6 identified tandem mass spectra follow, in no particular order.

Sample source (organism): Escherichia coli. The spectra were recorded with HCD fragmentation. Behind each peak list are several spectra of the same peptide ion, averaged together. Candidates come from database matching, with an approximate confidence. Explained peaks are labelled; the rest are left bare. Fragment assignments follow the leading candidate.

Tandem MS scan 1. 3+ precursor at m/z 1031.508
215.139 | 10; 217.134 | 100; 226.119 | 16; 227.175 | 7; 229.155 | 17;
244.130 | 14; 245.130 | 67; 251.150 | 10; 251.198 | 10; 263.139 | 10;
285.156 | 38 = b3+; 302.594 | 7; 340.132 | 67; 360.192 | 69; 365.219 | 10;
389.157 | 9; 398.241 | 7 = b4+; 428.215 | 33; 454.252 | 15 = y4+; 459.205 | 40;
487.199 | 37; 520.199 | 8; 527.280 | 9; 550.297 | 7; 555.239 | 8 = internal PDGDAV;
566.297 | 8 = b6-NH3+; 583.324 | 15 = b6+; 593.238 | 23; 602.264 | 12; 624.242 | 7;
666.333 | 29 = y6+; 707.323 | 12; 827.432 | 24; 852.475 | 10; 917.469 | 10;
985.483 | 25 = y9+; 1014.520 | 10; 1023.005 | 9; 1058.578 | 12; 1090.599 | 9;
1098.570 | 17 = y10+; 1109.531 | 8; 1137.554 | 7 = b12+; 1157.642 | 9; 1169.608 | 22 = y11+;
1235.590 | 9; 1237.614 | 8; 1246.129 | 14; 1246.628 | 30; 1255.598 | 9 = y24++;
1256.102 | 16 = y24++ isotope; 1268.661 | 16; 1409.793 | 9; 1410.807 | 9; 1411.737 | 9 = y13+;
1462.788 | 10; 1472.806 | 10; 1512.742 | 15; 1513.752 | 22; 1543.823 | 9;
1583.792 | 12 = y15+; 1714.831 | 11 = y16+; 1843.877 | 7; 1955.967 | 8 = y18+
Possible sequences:
1) NGILANPDGDAVLQMGDEIALVGYPDAHAR | highly likely, 90%
Modifications: none
Molecular formula: C133H210N38O45S
Source protein: Putative transport protein YbjL (ybjL, P60869)
Protein positions: 252-281
Taxon: Escherichia coli

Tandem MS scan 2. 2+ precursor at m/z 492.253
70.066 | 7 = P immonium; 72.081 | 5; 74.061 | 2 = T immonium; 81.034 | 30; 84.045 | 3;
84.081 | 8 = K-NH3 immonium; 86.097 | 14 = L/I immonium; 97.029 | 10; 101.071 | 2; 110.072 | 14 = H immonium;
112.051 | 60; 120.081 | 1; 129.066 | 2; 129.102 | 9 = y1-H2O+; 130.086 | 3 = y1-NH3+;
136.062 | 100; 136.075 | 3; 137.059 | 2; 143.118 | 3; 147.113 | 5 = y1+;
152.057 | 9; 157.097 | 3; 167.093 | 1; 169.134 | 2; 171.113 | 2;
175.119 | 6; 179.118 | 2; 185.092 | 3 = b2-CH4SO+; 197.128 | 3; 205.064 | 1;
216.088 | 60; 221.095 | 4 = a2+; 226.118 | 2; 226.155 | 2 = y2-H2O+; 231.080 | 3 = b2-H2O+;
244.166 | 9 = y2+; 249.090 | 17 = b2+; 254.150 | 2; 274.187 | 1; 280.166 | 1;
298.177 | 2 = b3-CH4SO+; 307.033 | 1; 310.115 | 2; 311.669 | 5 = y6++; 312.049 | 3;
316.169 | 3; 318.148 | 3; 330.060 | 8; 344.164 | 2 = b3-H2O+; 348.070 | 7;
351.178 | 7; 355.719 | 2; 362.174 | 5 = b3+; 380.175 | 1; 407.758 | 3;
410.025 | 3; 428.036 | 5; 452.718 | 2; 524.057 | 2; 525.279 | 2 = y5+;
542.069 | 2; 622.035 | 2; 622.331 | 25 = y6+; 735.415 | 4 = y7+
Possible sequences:
1) M[+15.9949]TLPSGHPK | almost certain, 99%
Modifications: oxidation on M1
Molecular formula: C42H70N12O13S
Source protein: Sigma factor-binding protein Crl (crl, P24251)
Protein positions: 1-9
Taxon: Escherichia coli

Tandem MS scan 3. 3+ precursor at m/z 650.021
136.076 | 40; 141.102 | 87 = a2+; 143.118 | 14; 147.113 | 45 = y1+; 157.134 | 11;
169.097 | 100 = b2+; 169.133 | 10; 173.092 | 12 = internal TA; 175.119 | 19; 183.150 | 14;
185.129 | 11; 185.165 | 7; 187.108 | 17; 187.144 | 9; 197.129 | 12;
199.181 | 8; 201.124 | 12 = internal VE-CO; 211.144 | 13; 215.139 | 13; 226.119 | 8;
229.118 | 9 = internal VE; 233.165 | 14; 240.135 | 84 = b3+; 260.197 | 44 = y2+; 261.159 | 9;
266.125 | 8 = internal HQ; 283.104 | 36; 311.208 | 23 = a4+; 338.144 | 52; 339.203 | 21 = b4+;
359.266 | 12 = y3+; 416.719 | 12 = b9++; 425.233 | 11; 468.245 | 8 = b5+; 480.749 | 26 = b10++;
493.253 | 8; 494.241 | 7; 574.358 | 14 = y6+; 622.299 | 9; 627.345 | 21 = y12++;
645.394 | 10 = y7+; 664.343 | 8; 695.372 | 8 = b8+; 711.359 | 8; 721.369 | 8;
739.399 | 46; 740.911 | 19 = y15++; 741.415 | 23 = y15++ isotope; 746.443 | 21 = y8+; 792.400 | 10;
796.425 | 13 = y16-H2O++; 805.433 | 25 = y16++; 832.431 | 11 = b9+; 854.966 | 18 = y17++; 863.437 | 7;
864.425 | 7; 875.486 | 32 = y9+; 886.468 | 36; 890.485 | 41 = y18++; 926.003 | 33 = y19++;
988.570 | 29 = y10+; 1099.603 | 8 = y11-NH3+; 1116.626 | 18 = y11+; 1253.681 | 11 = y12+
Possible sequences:
1) PAAVEGGLHQIETASGAVLK | almost certain, 99%
Modifications: none
Molecular formula: C85H142N24O28
Source protein: Alkyl hydroperoxide reductase subunit F (ahpF, P35340)
Protein positions: 295-314
Taxon: Escherichia coli

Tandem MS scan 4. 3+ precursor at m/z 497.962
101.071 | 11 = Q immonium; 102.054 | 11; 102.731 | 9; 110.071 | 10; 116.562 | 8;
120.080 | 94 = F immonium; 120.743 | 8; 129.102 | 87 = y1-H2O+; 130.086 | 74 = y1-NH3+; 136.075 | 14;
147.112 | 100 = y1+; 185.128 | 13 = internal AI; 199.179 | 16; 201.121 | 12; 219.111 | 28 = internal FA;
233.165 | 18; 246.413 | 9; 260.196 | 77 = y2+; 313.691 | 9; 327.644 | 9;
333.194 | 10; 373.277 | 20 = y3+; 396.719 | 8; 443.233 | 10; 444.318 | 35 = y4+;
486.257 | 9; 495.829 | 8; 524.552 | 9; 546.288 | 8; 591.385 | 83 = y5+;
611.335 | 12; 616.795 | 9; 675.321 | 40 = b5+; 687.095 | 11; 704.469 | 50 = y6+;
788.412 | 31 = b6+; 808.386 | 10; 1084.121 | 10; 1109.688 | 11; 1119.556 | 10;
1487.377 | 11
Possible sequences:
1) M[+15.9949]RKQDIIFAILK | almost certain, 99%
Modifications: oxidation on M1
Molecular formula: C68H118N18O17S
Source protein: Transcription termination factor Rho (rho, P0AG30)
Protein positions: 29-40
Taxon: Escherichia coli

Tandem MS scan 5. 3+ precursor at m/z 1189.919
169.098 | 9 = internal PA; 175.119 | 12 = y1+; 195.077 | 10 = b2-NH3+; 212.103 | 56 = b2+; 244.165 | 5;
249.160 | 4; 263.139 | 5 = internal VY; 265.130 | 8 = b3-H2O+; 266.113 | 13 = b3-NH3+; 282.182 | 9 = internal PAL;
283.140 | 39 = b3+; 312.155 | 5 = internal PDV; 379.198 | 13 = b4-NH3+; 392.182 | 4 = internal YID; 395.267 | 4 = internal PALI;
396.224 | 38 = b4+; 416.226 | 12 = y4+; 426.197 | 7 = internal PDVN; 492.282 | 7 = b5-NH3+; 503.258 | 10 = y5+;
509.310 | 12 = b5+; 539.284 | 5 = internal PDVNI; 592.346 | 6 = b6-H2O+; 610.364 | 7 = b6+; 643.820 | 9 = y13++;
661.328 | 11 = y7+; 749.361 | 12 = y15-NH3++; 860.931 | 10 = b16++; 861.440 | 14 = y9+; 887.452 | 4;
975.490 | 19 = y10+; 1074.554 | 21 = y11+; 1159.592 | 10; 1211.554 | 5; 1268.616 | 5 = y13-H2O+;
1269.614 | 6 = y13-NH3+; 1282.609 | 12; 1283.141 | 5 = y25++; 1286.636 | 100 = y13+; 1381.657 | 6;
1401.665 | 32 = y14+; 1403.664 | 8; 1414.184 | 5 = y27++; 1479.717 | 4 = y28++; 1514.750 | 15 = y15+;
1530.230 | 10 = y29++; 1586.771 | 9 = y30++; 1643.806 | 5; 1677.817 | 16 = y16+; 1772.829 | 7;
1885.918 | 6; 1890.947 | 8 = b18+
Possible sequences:
1) NPALITMFDR[+0.9840]PTFSAGAVYIDPDVNISGTSPSGR | almost certain, 99%
Modifications: citrullination on R10
Molecular formula: C157H243N41O52S
Source protein: Long-chain fatty acid transport protein (fadL, P10384)
Protein positions: 58-91
Taxon: Escherichia coli

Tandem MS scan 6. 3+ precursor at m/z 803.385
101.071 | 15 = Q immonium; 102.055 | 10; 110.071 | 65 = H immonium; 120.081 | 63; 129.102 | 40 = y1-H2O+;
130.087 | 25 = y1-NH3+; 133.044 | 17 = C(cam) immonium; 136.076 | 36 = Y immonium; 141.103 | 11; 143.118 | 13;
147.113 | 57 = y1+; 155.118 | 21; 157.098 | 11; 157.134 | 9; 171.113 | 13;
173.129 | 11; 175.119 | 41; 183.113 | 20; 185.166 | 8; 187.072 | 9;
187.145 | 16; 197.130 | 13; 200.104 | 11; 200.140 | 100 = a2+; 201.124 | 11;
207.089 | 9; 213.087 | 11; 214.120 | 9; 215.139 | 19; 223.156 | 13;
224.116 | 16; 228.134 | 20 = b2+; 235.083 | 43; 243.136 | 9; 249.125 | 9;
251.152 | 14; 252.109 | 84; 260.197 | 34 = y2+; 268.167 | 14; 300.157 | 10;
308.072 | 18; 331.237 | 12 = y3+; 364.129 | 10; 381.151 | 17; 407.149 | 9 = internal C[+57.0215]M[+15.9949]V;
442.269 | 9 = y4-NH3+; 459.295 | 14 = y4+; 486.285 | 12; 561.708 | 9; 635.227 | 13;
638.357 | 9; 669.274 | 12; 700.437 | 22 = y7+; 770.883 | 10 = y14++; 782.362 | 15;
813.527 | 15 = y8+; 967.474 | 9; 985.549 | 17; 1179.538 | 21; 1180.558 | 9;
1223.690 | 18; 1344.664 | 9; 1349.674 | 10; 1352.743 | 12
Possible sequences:
1) NIC[+57.0215]M[+15.9949]VYAHNDDM[+15.9949]VIGAIQAIK | highly likely, 90%
Modifications: carbamidomethylation on C3, oxidation on M4 and oxidation on M12
Molecular formula: C102H166N28O33S3
Source protein: Galactofuranose-binding protein YtfQ (ytfQ, P39325)
Protein positions: 212-232
Taxon: Escherichia coli